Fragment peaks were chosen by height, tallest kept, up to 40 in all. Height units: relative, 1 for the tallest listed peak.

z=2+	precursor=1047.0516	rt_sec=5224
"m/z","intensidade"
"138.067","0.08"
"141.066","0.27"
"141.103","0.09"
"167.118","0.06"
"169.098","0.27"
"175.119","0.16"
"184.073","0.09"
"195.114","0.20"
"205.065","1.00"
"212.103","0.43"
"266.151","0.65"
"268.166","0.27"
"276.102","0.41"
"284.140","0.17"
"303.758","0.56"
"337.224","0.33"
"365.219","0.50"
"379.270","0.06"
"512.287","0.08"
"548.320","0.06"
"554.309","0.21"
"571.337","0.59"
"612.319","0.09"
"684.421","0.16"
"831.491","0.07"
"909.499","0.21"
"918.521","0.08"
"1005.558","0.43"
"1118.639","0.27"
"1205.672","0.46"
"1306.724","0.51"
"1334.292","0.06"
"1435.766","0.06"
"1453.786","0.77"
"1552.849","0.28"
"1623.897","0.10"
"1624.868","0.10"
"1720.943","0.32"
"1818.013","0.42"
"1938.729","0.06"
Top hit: M(+15.99)GAPPAVFTSISSFLPWIR (99%)
Modified residues: oxidation on M1
Chemical formula: C99H149N23O25S
Monoisotopic mass: 2092.0816 Da
Precursor error: +3.4 ppm
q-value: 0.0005
Protein: Cathepsin G (CTSG, A0A5F5PKL6)
Location: 221-239
Organism: Equus caballus
Precursor neutral mass: 2092.089 Da
Order not fixed by the main ion series: M1-G2, P16-I18
Interpreted peaks:
mz,ion
141.066,b2-CH4SO
141.103,int AP-CO
167.118,int PP-CO
169.098,int AP
175.119,y1
195.114,int PP
205.065,b2
212.103,b3-CH4SO
266.151,int APP
268.166,int PAV
276.102,b3
284.140,int PW
365.219,int PPAV
512.287,int PPAVF
554.309,y4-NH3
571.337,y4
684.421,y5
831.491,y6
909.499,y16^2
918.521,y7
1005.558,y8
1118.639,y9
1205.672,y10
1306.724,y11
1435.766,y12-H2O
1453.786,y12
1552.849,y13
1623.897,y14
1720.943,y15
1818.013,y16

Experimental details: The sample was prepared from Equus caballus. Recorded for this sample: material: dental pulp of cheek tooth; extract: guanidine hydrochloride extract. Proteins were subjected to digestion with trypsin. Instrument for these spectra: Q Exactive HF.